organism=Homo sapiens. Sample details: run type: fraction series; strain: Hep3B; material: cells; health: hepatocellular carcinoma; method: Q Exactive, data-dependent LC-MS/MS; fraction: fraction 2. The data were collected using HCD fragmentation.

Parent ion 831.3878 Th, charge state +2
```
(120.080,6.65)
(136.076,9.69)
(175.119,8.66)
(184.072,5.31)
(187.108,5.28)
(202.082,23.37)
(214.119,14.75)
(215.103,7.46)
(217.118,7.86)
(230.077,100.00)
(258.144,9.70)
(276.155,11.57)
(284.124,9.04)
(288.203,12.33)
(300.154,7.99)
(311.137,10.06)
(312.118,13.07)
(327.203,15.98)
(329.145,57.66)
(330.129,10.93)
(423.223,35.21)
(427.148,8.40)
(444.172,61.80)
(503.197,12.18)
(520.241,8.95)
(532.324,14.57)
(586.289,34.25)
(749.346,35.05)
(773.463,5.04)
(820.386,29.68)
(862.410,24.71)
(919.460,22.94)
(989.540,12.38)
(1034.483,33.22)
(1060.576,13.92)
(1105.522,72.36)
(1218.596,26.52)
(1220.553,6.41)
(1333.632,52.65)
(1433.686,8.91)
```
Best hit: NDVDIADVAYYFEK
Estimated confidence: 0.99
Calculated monoisotopic mass: 1660.7621 Da
Precursor mass error: -0.6 ppm
Intensity explained: 79%
Species: Homo sapiens
Fragment matches: 120.08: imm(F); 136.08: imm(Y); 187.11: internal-DV-CO; 202.08: a2+; 215.10: internal-DV; 230.08: b2+; 258.14: y2-H2O+; 276.16: y2+; 300.15: internal-DIA; 311.14: b3-H2O+; 312.12: b3-NH3+; 329.15: b3+; 330.13: internal-DVD; 423.22: y3+; 427.15: b4-NH3+; 444.17: b4+; 586.29: y4+; 749.35: y5+; 820.39: y6+; 919.46: y7+; 1034.48: y8+; 1105.52: y9+; 1218.60: y10+; 1333.63: y11+